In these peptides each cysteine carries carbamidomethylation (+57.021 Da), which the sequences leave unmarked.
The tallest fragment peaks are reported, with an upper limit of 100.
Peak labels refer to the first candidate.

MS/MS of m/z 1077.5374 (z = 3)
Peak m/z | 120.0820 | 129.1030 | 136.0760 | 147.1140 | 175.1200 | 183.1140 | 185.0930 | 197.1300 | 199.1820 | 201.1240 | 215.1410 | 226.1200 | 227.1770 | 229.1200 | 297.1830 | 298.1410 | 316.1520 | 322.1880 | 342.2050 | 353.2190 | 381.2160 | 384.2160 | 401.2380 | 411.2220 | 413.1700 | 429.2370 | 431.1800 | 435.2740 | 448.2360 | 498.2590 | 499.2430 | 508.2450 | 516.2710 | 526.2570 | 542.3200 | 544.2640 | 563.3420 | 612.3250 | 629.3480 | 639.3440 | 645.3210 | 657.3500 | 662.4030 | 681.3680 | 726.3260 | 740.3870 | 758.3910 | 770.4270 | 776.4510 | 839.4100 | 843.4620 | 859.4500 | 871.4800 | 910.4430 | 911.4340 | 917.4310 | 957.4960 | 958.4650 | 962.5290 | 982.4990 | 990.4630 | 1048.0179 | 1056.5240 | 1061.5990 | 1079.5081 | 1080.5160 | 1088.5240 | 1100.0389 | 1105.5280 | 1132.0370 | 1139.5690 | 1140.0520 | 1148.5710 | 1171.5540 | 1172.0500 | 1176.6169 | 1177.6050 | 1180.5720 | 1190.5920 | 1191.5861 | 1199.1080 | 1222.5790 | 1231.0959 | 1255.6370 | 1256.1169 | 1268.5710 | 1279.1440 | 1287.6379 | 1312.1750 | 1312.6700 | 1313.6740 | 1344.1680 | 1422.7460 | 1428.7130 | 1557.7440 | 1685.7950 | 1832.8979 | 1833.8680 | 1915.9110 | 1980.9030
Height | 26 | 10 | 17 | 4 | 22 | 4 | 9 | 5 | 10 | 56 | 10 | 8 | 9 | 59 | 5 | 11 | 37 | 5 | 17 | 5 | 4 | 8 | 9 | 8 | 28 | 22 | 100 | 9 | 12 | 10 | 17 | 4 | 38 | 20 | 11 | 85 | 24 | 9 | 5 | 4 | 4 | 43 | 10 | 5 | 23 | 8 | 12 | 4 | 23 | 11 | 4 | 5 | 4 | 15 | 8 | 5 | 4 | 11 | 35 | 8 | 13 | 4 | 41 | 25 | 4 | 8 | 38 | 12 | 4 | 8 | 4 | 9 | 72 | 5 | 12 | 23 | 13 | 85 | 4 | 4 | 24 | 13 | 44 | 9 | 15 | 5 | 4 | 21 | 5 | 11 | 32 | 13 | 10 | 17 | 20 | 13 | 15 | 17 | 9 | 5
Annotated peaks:
| m/z | ion |
|---|---|
| 175.1200 | y1 +R |
| 322.1880 | y2 +F |
| 435.2740 | y3 +L |
| 563.3420 | y4 +Q |
| 662.4030 | y5 +V |
| 776.4510 | y6 +N |
| 962.5290 | y7 +W |
| 1061.5990 | y8 +V |
| 1176.6169 | y9 +D |
| 1313.6740 | y10 +H |
| 1428.7130 | y11 +D |
| 1557.7440 | y12 +E |
| 1685.7950 | y13 +Q |
| 1832.8979 | y14 +F |
| 990.4630 | y15²⁺ +M[Oxidation] |
| 1088.5240 | y17²⁺ +PV |
| 1132.0370 | y18²⁺ +S |
| 1180.5720 | y19²⁺ +P |
| 1231.0959 | y20²⁺ +T |
| 1287.6379 | y21²⁺ +I |
| 1344.1680 | y22²⁺ +I |
| 229.1200 | b2 +DL |
| 316.1520 | b3 +S |
| 431.1800 | b4 +D |
| 544.2640 | b5 +I |
| 657.3500 | b6 +I |
| 770.4270 | b7 +I |
| 871.4800 | b8 +T |
| 1915.9110 | y15-CH4SO |
| 958.4650 | y15-CH4SO²⁺ |
| 1056.5240 | y17-CH4SO²⁺ |
| 1079.5081 | y17-H2O²⁺ |
| 1100.0389 | y18-CH4SO²⁺ |
| 1148.5710 | y19-CH4SO²⁺ |
| 1171.5540 | y19-H2O²⁺ |
| 1172.0500 | y19-NH3²⁺ |
| 1222.5790 | y20-NH3²⁺ |
| 1255.6370 | y21-CH4SO²⁺ |
| 1279.1440 | y21-NH3²⁺ |
| 1312.1750 | y22-CH4SO²⁺ |
| 298.1410 | b3-H2O |
| 413.1700 | b4-H2O |
| 526.2570 | b5-H2O |
| 639.3440 | b6-H2O |
| 201.1240 | a2 |
| 516.2710 | a5 |
| 185.0930 | internal PS |
| 197.1300 | internal PV |
| 199.1820 | internal II-CO |
| 215.1410 | internal IT |
| 227.1770 | internal II |
| 342.2050 | internal DII |
| 381.2160 | internal PSPV |
| 429.2370 | internal LSDI |
| 120.0820 | immonium F |
| 1312.6700 | y22-CH4SO²⁺+i |
ID: DLSDIIITPSPVM[Oxidation]FQEDHDVWNVQLFR (99%)
Calculated monoisotopic mass: 3229.5754 Da
Error: +4.6 ppm
Backbone bonds with an ion: 24 of 26
Observed mass: 3229.590 Da
Order not fixed by the main ion series: D1-L2, P11-V12

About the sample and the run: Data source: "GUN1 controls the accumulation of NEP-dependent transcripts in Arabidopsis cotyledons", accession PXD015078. The sample was obtained from Arabidopsis thaliana. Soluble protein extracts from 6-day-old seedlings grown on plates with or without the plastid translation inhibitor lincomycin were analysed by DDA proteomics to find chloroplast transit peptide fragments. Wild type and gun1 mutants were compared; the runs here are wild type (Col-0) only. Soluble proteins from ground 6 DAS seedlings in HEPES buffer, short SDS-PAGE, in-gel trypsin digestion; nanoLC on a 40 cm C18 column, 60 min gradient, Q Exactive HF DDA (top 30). Conditions of this sample: strain: Col-0; genotype: wild type; material: seedlings (cotyledons); treatment: lincomycin; time: 6 days after sowing; extract: soluble protein fraction. Protein cleavage by trypsin.